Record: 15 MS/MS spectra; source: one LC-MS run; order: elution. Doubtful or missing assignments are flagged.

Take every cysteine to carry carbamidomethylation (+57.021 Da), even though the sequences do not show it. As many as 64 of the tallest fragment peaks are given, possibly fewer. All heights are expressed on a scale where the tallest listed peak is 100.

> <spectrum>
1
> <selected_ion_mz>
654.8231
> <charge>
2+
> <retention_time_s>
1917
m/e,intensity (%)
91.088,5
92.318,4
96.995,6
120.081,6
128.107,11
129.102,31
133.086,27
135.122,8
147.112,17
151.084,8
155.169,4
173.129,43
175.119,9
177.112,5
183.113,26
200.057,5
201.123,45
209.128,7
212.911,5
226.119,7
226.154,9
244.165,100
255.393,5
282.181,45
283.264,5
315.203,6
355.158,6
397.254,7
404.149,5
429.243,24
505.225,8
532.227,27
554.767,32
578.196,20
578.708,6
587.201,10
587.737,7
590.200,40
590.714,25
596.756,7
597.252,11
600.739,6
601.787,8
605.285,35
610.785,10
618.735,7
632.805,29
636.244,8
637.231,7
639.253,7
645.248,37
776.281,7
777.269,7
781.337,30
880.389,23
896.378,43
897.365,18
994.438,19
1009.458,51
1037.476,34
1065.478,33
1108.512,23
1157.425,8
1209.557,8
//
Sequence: VTVLDTNDNAPK with a sodium ion in place of a proton (+21.982 Da) (unlocalised)
Certainty: 90%
Protein's organism: Mus musculus
Annotation:
ion	m/z
y2	244.165
y9	1009.458
b2	201.123
b3-H2O	282.181
a2	173.129
y8	896.378
y11^2	605.285
a10	1037.476
b10	1065.478
y10^2	554.767
y1-H2O	129.102
y7	781.337
b2-H2O	183.113
y4	429.243
y10	1108.512
b8	880.389
b9	994.438
y1	147.112
y2-H2O	226.154
y11	1209.557
y9^2	505.225
y3	315.203

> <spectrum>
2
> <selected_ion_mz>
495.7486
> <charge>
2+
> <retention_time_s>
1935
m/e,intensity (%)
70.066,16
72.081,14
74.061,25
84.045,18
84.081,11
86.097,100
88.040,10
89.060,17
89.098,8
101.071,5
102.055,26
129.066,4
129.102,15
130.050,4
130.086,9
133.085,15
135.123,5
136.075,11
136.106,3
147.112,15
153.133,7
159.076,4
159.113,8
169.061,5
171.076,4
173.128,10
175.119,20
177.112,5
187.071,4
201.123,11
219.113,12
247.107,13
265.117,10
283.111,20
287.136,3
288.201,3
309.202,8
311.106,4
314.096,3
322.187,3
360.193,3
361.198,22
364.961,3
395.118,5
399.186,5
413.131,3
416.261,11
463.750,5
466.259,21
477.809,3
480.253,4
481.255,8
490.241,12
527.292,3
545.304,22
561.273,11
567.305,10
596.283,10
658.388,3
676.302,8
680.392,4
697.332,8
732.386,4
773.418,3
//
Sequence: M[Oxidation]YLTPSEK[Label:13C(6)]
Certainty: 60%
Next best: ESDIEQLR picked at isotope +1 (5%)
More than one sequence is compatible with the scan.
Annotation, taking the likeliest candidate:
ion	m/z
immonium L/I	86.097
immonium E	102.055
immonium T	74.061
y4	466.259
a2	283.111
immonium E-H2O	84.045
immonium P	70.066
b2-CH4SO	247.107
immonium Y	136.075
y5	567.305
y1	153.133
precursor-CH4SO^2	463.750
y1-H2O	135.123
y6	680.392
b2	311.106
b3-CH4SO	360.193
y1-NH3	136.106

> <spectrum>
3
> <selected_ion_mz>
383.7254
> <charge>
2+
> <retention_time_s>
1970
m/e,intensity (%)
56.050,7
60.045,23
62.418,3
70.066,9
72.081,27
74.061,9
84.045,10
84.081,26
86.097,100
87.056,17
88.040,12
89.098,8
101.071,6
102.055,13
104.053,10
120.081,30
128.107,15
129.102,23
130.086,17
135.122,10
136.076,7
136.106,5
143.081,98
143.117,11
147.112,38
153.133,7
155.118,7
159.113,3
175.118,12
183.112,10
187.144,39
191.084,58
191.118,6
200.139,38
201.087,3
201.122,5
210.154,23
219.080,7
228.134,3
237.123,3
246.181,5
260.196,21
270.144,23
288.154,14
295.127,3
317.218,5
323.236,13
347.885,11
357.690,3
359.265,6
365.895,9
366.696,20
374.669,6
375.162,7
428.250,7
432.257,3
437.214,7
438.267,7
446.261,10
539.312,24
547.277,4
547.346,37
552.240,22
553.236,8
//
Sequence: NLTDLGK[Label:13C(6)]
Certainty: 80%
Annotation:
ion	m/z
immonium L/I	86.097
a2	200.139
y5	539.312
y2	210.154
a1	87.056
y3	323.236
immonium D	88.040
y1-H2O	135.122
immonium T	74.061
y1	153.133
y4	438.267
y1-NH3	136.106
b2	228.134

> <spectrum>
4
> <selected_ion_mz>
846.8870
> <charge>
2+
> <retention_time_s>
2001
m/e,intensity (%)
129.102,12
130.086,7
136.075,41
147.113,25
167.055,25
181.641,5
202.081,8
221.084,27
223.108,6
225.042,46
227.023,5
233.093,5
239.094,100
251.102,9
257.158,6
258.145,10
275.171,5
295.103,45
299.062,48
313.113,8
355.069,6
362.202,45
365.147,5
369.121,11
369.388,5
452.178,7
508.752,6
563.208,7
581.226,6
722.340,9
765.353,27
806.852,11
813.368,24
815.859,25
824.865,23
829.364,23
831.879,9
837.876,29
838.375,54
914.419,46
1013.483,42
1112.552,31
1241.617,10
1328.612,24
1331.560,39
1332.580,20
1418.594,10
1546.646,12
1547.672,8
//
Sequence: YSNSEVVTGSGLDSQK plus a sodium ion in place of a proton (+21.982 Da), site not determined
Certainty: 90%
Protein's organism: Mus musculus
Annotation:
ion	m/z
precursor-NH3^2	838.375
y9	914.419
y3	362.202
y10	1013.483
immonium Y	136.075
b13	1331.560
y11	1112.552
precursor-H2O^2	837.876
y15^2	765.353
y1	147.113
y13	1328.612
y8	813.368
b15	1546.646
y1-H2O	129.102
y12	1241.617
y2-NH3	258.145
b14	1418.594
b2	251.102
internal SN	202.081
y1-NH3	130.086
b5-H2O	563.208
b4	452.178
a2	223.108
y2-H2O	257.158
b5	581.226
b3	365.147
y2	275.171
b2-H2O	233.093

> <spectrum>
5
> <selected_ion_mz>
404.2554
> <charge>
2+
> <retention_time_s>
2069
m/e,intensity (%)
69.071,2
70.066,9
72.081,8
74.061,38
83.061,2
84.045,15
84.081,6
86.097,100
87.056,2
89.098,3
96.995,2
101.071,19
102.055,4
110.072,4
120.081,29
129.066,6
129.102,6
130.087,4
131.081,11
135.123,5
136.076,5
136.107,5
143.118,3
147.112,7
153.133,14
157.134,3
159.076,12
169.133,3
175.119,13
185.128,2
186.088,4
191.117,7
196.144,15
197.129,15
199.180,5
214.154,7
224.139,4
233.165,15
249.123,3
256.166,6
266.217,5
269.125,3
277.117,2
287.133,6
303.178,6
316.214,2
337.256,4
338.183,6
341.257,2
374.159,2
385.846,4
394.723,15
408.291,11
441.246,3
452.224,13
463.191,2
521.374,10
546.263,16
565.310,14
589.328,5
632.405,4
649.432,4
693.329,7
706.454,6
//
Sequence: TGQLAAIK[Label:13C(6)]
Certainty: 99%
Matched intensity: 50%
Annotation:
ion	m/z
immonium L/I	86.097
a1	74.061
immonium Q	101.071
immonium Q-NH3	84.045
y1	153.133
b2	159.076
a2	131.081
y4	408.291
y5	521.374
y7	706.454
internal LAA	256.166
b3	287.133
y1-H2O	135.123
y2	266.217
y1-NH3	136.107
y3	337.256
internal GQ	186.088
y6-NH3	632.405
y6	649.432
internal LA-CO	157.134
b3-H2O	269.125
internal LA	185.128

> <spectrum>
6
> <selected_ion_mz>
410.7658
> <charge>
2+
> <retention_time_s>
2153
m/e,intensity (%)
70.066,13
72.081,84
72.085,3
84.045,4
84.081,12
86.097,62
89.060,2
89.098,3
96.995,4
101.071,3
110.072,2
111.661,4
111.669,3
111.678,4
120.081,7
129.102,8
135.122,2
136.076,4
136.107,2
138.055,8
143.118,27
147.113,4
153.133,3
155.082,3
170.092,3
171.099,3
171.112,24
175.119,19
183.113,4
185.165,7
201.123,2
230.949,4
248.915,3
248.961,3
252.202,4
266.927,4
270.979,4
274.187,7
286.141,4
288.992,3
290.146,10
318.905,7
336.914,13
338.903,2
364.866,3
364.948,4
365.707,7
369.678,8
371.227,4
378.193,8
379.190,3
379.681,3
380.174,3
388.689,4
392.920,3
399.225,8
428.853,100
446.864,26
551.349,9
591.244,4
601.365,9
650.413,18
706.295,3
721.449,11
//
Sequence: VAVGEIVK[Label:13C(6)]
Certainty: 70%
Annotation:
ion	m/z
immonium V	72.081
immonium L/I	86.097
a2	143.118
b2	171.112
y6	650.413
y7	721.449
y5	551.349
internal VGEI	399.225
immonium E-H2O	84.045
internal VGE	286.141
y2	252.202
y1	153.133
y1-H2O	135.122
y1-NH3	136.107

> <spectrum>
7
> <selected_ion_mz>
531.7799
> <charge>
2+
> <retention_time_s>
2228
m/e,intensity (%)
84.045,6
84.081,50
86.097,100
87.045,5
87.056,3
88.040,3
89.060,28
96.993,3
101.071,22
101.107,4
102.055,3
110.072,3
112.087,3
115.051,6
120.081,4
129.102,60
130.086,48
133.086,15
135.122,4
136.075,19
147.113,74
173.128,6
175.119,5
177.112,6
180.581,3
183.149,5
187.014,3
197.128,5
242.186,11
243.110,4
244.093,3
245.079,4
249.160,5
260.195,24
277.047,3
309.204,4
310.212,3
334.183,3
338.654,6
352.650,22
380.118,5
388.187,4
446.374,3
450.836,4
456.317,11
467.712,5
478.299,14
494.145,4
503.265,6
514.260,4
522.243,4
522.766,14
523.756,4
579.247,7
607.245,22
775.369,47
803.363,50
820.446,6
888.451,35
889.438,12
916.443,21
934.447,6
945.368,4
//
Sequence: GGQDNIPVLK and a sodium ion in place of a proton (+21.982 Da), position not fixed by the fragments
Certainty: 90%
Protein's organism: Mus musculus
Annotation:
ion	m/z
immonium L/I	86.097
y1	147.113
y1-H2O	129.102
immonium K-NH3	84.081
b8	803.363
y1-NH3	130.086
a8	775.369
a9	888.451
y2	260.195
b6	607.245
immonium Q	101.071
b9	916.443
precursor-H2O^2	522.766
y2-H2O	242.186
y4	456.317
a6	579.247
b2	115.051
y9^2	503.265
y7	820.446
immonium Q-NH3	84.045
internal PV	197.128
b4	380.118
b3	243.110
immonium K	101.107
internal IPV	310.212
a2	87.056

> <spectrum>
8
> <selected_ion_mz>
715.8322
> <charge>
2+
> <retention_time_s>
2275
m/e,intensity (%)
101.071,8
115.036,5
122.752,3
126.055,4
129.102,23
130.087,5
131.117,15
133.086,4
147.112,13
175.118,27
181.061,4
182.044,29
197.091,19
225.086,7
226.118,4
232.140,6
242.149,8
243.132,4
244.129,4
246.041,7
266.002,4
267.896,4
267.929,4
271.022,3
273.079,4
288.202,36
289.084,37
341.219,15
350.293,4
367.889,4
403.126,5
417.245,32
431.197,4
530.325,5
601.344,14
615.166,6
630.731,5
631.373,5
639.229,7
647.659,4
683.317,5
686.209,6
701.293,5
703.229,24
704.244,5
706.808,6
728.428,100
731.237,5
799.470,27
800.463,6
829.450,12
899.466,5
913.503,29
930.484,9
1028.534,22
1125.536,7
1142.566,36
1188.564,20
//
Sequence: [Acetyl]-DMNDNAPTIEIR
Certainty: 50%
Annotation:
ion	m/z
y6	728.428
b2	289.084
y10	1142.566
y2	288.202
y3	417.245
y8	913.503
y7	799.470
y1	175.118
b6	703.229
y9	1028.534
y10-NH3	1125.536
b6-NH3	686.209
b5-NH3	615.166
y4	530.325
b3	403.126
y5	631.373
internal IE	243.132

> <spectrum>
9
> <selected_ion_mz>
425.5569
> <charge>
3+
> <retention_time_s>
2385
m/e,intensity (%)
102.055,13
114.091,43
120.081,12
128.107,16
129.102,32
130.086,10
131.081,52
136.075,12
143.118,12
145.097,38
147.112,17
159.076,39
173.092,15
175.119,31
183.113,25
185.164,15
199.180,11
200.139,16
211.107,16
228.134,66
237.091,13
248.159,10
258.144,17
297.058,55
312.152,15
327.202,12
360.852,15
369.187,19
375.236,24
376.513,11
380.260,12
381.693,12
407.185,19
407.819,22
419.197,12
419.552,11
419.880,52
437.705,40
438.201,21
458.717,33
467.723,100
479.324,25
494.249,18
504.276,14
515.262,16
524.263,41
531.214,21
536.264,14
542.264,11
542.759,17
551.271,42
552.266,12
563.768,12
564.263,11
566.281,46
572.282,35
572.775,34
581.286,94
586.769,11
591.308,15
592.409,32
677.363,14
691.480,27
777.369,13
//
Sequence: no peptide assigned

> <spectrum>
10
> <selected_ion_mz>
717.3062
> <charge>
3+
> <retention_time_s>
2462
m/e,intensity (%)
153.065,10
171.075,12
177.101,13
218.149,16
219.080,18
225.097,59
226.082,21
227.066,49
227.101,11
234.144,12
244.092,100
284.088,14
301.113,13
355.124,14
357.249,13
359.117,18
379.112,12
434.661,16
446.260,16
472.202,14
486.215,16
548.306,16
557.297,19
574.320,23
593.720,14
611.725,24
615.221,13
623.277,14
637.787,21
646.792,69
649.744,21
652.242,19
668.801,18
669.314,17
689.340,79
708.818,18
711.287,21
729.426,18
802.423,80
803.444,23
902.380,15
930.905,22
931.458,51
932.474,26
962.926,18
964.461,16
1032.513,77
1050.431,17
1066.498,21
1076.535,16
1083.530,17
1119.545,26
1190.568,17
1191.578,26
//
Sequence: DQGSYTCM[Oxidation]ASTELDQDLAK picked at isotope +1
Certainty: 99%
Matched intensity: 55% | Protein's organism: Mus musculus
Annotation:
ion	m/z
b2	244.092
y7	802.423
y6	689.340
y9	1032.513
y8	931.458
b2-NH3	227.066
y11 isotope	1191.578
y10	1119.545
y5	574.320
precursor-NH3^3	711.287
b2-H2O	226.082
b6	652.242
y5-NH3	557.297
internal M[Oxidation]A	219.080
internal DQD	359.117
y11	1190.568
y12^2	669.314
y2	218.149
y4	446.260
internal ELDQ	486.215
b3-NH3	284.088
internal LDQD	472.202
b3	301.113

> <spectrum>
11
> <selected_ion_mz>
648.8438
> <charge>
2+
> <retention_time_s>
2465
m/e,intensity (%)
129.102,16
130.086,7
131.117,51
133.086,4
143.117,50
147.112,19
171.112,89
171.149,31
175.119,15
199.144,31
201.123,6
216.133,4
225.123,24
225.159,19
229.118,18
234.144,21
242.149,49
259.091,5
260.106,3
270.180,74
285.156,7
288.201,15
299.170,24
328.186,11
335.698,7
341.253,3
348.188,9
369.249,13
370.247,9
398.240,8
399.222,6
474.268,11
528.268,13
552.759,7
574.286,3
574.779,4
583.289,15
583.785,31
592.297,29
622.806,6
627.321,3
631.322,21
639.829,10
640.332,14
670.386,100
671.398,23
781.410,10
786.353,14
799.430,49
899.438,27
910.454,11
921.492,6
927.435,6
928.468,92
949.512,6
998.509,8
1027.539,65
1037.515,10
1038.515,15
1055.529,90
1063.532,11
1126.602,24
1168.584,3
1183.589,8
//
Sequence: LQGVLDSTLNSK + a sodium ion in place of a proton (+21.982 Da) (site open)
Certainty: 90%
Protein's organism: Mus musculus
Annotation:
ion	m/z
y10	1055.529
internal GVL	270.180
b2	242.149
y11-NH3^2	583.785
y11^2	592.297
y8	899.438
b2-NH3	225.123
b3	299.170
y2	234.144
y1	147.112
y1-H2O	129.102
y11-H2O^2	583.289
precursor-NH3^2	640.332
y7	786.353
y10^2	528.268
b10	1063.532
precursor-H2O^2	639.829
y10-H2O	1037.515
y3	348.188
y9	998.509
b4	398.240
y11	1183.589
y1-NH3	130.086
internal QGV	285.156
y2-H2O	216.133

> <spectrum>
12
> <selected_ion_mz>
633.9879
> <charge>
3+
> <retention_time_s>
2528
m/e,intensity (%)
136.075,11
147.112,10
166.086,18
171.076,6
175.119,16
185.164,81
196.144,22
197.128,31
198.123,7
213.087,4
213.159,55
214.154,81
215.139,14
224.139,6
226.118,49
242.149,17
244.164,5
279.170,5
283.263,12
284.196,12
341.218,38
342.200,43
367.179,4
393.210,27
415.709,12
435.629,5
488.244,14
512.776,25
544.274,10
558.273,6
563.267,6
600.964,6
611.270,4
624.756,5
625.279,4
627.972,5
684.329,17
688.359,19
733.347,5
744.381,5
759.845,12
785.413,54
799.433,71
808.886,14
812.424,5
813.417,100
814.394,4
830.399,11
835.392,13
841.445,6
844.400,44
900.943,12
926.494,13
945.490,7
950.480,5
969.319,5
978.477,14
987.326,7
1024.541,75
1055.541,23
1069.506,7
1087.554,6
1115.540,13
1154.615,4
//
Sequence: VIAVNEVGSSHPSLPSER with a sodium ion in place of a proton (+21.982 Da) (unlocalised)
Certainty: 40%
Annotation:
ion	m/z
a2	185.164
b2	213.159
y7	785.413
y16^2	844.400
y7^2	393.210
y6	688.359
y1	175.119
y4	488.244
b10	978.477
y15^2	808.886
y16-H2O^2	835.392
b11	1115.540
b3	284.196
y17^2	900.943
b11^2	558.273
y16^3	563.267
y17^3	600.964
a11	1087.554
precursor^2	950.480

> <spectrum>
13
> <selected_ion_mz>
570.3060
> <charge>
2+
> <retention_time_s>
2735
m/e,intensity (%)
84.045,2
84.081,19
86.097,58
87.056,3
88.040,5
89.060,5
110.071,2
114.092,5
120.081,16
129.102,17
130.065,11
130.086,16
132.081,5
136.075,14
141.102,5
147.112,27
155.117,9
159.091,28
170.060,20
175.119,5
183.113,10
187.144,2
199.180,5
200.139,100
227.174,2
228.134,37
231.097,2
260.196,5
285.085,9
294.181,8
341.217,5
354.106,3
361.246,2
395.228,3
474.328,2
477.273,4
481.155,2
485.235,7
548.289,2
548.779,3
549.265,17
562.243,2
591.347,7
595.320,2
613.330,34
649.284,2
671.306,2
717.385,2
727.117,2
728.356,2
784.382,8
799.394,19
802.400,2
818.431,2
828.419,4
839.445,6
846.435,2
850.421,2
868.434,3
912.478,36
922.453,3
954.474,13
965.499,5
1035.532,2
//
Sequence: NIIADPVTFK + a sodium ion in place of a proton (+21.982 Da) (site open)
Certainty: 90%
Annotation:
ion	m/z
a2	200.139
immonium L/I	86.097
b2	228.134
y8	912.478
y1	147.112
y7	799.394
immonium K-NH3	84.081
b5	549.265
y1-H2O	129.102
y1-NH3	130.086
immonium F	120.081
y2	294.181
y5	591.347
b3	341.217
internal II-CO	199.180
b8-H2O	828.419
y4-NH3	477.273
a1	87.056
y3	395.228
b8	846.435
internal II	227.174
a8	818.431
y6	728.356

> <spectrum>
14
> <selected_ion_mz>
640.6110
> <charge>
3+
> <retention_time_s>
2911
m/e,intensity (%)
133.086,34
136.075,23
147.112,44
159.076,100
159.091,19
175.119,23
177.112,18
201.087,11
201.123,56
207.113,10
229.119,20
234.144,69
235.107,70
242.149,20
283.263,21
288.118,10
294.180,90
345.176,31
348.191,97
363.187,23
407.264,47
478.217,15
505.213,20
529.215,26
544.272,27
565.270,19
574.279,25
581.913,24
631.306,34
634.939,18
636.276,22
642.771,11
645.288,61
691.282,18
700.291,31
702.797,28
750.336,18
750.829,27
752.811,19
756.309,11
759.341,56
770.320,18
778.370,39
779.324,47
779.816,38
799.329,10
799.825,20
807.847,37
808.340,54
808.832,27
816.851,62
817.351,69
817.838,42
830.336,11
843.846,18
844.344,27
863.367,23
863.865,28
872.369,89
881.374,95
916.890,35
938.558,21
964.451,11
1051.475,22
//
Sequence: SAEDLDLLNASFQDESK and a calcium ion in place of two protons (+37.947 Da), position not fixed by the fragments
Certainty: 90%
Protein's organism: Mus musculus
Annotation:
ion	m/z
b2	159.076
y15^2	881.374
y15-H2O^2	872.369
y14^2 isotope	817.351
y2	234.144
y14^2	816.851
y13^2	759.341
y14-NH3^2	808.340
y1	147.112
y14-H2O^2	807.847
y16^2	916.890
y3-H2O	345.176
y12^2	702.797
y13-NH3^2	750.829
y3	363.187
precursor-NH3^3	634.939
y13-H2O^2	750.336
y4	478.217
b3	288.118

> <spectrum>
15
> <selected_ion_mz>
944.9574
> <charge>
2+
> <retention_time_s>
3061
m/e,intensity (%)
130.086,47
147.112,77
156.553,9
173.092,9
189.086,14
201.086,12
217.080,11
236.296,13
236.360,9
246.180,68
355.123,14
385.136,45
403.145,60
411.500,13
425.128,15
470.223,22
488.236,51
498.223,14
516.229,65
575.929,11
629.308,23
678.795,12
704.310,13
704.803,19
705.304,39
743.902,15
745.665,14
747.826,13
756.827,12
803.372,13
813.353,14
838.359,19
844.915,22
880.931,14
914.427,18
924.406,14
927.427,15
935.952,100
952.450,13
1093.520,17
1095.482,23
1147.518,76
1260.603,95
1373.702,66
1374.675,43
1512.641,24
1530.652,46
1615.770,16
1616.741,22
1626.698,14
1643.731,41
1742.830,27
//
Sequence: EASDIILTDDNFSSIVK plus a sodium ion in place of a proton (+21.982 Da), site not determined
Certainty: 90%
Protein's organism: Mus musculus
Annotation:
ion	m/z
precursor-H2O^2	935.952
y11	1260.603
y1	147.112
y10	1147.518
y2	246.180
y12	1373.702
b5	516.229
b4	403.145
a5	488.236
y1-NH3	130.086
b14	1530.652
b4-H2O	385.136
b15	1643.731
b16	1742.830
b14-H2O	1512.641
b6	629.308
b10	1095.482
y15^2	844.915
b15-NH3	1626.698
b5-H2O	498.223
b2	201.086
a2	173.092

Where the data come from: Material from Mus musculus was analysed. Conditions of this sample: medium: heavy lysine (13C6-lysine) diet. Digestion of the proteins employed trypsin. Acquired on Q Exactive with HCD.